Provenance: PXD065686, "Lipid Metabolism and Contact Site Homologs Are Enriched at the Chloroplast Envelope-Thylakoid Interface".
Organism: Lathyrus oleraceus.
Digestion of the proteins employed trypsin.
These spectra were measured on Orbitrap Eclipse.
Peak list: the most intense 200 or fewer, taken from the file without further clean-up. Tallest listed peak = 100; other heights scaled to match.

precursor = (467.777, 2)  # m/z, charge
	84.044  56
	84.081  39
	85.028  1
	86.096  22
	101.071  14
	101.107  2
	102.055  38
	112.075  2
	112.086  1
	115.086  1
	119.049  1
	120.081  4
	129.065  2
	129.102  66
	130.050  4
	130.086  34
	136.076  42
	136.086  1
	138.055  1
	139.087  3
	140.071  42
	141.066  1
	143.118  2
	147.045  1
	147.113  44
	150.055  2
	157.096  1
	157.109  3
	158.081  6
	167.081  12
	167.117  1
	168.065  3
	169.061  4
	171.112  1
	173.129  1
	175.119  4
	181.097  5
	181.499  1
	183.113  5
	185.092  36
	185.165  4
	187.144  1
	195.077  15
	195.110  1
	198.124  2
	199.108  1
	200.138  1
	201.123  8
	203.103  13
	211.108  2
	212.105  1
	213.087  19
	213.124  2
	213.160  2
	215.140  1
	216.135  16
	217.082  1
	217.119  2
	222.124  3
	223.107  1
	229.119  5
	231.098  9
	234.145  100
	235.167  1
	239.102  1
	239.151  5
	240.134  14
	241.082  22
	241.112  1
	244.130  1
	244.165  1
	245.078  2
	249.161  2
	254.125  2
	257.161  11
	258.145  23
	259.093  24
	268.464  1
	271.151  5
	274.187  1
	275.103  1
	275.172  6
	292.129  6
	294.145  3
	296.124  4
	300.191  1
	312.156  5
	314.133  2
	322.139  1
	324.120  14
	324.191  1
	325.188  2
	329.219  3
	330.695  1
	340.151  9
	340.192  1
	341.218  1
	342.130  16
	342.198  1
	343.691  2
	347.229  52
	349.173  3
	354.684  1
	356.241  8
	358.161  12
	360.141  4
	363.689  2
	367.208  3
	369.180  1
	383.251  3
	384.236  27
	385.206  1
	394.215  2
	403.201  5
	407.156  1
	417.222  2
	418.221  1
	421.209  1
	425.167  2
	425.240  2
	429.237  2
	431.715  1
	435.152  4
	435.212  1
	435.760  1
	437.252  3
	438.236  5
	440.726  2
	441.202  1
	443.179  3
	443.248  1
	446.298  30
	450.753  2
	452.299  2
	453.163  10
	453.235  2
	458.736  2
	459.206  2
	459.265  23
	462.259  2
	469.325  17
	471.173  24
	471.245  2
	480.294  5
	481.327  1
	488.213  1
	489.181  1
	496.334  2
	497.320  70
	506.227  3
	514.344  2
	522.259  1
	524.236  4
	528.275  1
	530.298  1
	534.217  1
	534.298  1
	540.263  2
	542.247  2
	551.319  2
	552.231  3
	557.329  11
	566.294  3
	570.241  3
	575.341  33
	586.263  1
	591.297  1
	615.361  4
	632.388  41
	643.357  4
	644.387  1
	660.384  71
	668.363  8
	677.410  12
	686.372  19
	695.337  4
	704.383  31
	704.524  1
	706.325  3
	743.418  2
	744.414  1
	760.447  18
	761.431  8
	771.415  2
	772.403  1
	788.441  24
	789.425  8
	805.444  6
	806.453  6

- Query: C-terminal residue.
  K = lysine.

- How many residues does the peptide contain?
  The peptide has 7 residues.

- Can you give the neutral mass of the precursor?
  933.539 Da [(m/z − 1.00728) × 2].

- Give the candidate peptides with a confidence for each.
  1) RNILYQK (confidence 0.99)

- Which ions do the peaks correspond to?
  84.044 Q-NH3 immonium; 84.081 K-NH3 immonium; 86.096 L/I immonium; 101.071 Q immonium; 101.107 K immonium; 112.086 R-NH3 immonium; 129.102 y1-H2O+; 130.086 y1-NH3+; 136.076 Y immonium; 147.113 y1+; 249.161 b4++; 254.125 b2-NH3+; 257.161 y2-H2O+; 258.145 y2-NH3+; 271.151 b2+; 275.172 y2+; 324.191 y5-NH3++; 330.695 b5++; 341.218 NIL internal; 356.241 a3+; 367.208 b3-NH3+; 384.236 b3+; 421.209 y3-NH3+; 438.236 y3+; 459.265 p-NH3++; 469.325 a4+; 480.294 b4-NH3+; 497.320 b4+; 534.298 y4-NH3+; 551.319 y4+; 632.388 a5+; 643.357 b5-NH3+; 660.384 b5+; 760.447 a6+; 771.415 b6-NH3+; 788.441 b6+
Probably co-isolated: ETEEVISK, charge 2, m/z 467.74; its peaks: 231.098 b2+; 234.145 y2+; 347.229 y3+; 360.141 b3+; 446.298 y4+; 489.181 b4+; 575.341 y5+; 704.383 y6+